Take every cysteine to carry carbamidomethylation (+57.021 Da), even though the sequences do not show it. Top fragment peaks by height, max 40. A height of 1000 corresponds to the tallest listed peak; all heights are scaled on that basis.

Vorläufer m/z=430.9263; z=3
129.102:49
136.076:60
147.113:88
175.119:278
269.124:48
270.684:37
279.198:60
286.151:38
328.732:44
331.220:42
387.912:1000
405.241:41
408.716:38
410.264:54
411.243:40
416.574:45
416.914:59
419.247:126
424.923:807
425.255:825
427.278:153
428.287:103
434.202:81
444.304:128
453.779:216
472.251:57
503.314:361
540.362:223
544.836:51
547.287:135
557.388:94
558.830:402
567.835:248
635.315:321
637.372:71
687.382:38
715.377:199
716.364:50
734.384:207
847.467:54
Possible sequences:
* ERVSYVLLRR, 99%
Modifications: none | Formula: C57H99N19O15 | Calculated monoisotopic mass: 1289.7568 Da | Precursor error: +0.2 ppm | Share of listed intensity explained: 79% | Residues whose order the peaks leave open: none
Identified fragments: 175.119 = y1, 331.220 = y2, 444.304 = y3, 557.388 = y4, 279.198 = y4 2+, 328.732 = y5 2+, 410.264 = y6 2+, 453.779 = y7 2+, 503.314 = y8 2+, 387.912 = y9 3+, 286.151 = b2, 472.251 = b4, 635.315 = b5, 734.384 = b6, 847.467 = b7, 558.830 = b9 2+, 427.278 = y3-NH3, 540.362 = y4-NH3, 270.684 = y4-NH3 2+, 269.124 = b2-NH3, 424.923 = precursor-H2O 3+, 425.255 = precursor-NH3 3+, 136.076 = imm Y

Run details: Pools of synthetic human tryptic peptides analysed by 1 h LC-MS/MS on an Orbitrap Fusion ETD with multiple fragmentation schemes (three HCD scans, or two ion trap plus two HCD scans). Experimental condition: run type: standard. Fragmentation method: HCD. Origin: chemical peptide synthesis.